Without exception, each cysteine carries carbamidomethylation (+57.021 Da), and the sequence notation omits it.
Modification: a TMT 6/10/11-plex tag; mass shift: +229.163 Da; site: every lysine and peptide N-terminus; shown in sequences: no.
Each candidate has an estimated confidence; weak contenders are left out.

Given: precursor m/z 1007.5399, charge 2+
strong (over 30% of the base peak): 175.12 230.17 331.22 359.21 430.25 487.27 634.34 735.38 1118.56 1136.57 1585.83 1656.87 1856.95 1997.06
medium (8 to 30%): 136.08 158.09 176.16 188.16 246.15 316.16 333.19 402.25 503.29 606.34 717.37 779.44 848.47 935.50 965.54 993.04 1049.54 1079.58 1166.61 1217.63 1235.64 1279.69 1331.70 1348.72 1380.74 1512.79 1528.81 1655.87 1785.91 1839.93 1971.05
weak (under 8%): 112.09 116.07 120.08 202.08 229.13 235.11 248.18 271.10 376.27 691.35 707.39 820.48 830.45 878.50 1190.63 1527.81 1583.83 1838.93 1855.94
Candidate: EAGFTLSNSVLYAVSAR
P(correct): 99%
Elemental formula: C87[13C]4H145N22[15N]O28
Calculated mass: 2013.0734 Da
Error: -4.0 ppm
Source protein: Uncharacterized protein (NEMVEDRAFT_v1g243450, A7S7W7)
Residues: 610-626
Protein's organism: Nematostella vectensis
Measured neutral mass: 2013.065 Da
Order taken from the database: A13-V14
Fragment annotation:
b1+: 359.21
whole tag: 230.17
y1+: 175.12
b2+: 430.25
a1+: 331.22
b3+: 487.27
b4+: 634.34
b9-H2O+: 1118.56
b5+: 735.38
b9+: 1136.57
b6+: 848.47
y11+: 1166.61
a4+: 606.34
b10-H2O+: 1217.63
y3+: 333.19
b11-NH3+: 1331.70
b10+: 1235.64
a2+: 402.25
y5+: 503.29
y13+: 1380.74
imm Y: 136.08
y7+: 779.44
y12+: 1279.69
b7+: 935.50
y1-NH3+: 158.09
y16+: 1655.87
b11+: 1348.72
y3-NH3+: 316.16
y2+: 246.15
y10+: 1079.58
y9+: 965.54
b5-H2O+: 717.37
b8+: 1049.54
y8+: 878.50
a5+: 707.39
imm R-NH3: 112.09
y2-NH3+: 229.13
internal SN: 202.08
b6-H2O+: 830.45
y14+: 1527.81
internal YA: 235.11
imm F: 120.08
a6+: 820.48

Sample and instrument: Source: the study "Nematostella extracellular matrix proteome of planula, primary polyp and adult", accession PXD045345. Sample organism: Nematostella vectensis. Conditions of this sample: material: decellularized mesoglea (extracellular matrix). Proteins were digested with trypsin. Run on Q Exactive.